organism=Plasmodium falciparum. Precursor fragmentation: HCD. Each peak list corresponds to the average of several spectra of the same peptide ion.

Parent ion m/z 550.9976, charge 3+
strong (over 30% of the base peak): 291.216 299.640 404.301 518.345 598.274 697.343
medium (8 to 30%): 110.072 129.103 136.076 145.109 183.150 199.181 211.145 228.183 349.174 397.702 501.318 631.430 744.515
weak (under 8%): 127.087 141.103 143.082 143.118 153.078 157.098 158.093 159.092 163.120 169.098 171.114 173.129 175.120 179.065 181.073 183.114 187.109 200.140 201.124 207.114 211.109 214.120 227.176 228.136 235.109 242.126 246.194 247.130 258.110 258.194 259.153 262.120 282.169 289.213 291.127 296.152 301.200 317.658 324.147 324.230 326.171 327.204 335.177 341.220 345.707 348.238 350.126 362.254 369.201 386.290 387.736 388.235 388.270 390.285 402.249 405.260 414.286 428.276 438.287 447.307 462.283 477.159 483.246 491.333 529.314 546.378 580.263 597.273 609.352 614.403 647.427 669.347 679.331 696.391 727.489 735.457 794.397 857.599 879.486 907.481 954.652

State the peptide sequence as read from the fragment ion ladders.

The neutral mass is 1649.971 Da for the 3+ precursor at m/z 550.9976.

y ladder (C-terminus first), start = water + proton (19.018):
y1 291.216: +272.198 = K(+144.10)
y2 404.301: +113.085 = L/I
y3 518.345: +114.044 = N
y4 631.430: +113.085 = L/I
y5 744.515: +113.085 = L/I
y6 857.599: +113.084 = L/I
y7 954.652: +97.053 = P
Whole peptide (MH+) minus the last y ion: 696.33 = an unread stretch

We read the b series from the N-terminus, starting from a proton (1.007):
b1 282.169: +281.162 = H with the terminal +144.10
b2 369.201: +87.032 = S
b3 483.246: +114.045 = N
b4 598.274: +115.028 = D
b5 697.343: +99.069 = V
b6 794.397: +97.054 = P
b7 907.481: +113.084 = L/I

The matched peptide reads [+144.1021]-HSNDVPILLNLK[+144.1021] and has a calculated mass of 1649.971 Da. The ladders do not distinguish L from I.

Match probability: 0.99
What each peak is:
m/z 291.216: y1
m/z 598.274: b4
m/z 697.343: b5
m/z 404.301: y2
m/z 518.345: y3
m/z 299.640: b4^2
m/z 183.150: internal PI-CO
m/z 145.109: tag ion
m/z 631.430: y4
m/z 211.145: internal PI
m/z 110.072: immonium H
m/z 397.702: b6^2
m/z 744.515: y5
m/z 501.318: y3-NH3
m/z 349.174: b5^2
m/z 199.181: internal IL-CO
m/z 907.481: b7
m/z 228.136: internal LN
m/z 324.230: internal PIL
m/z 282.169: b1
m/z 669.347: a5
m/z 200.140: internal LN-CO
m/z 227.176: internal IL
m/z 483.246: b3
m/z 242.126: b3^2
m/z 614.403: y4-NH3
m/z 341.220: internal LLN
m/z 794.397: b6
m/z 580.263: b4-H2O
m/z 679.331: b5-H2O
m/z 291.127: b4-NH3^2
m/z 727.489: y5-NH3
m/z 386.290: y2-H2O
m/z 369.201: b2
m/z 879.486: a7
m/z 954.652: y7
m/z 857.599: y6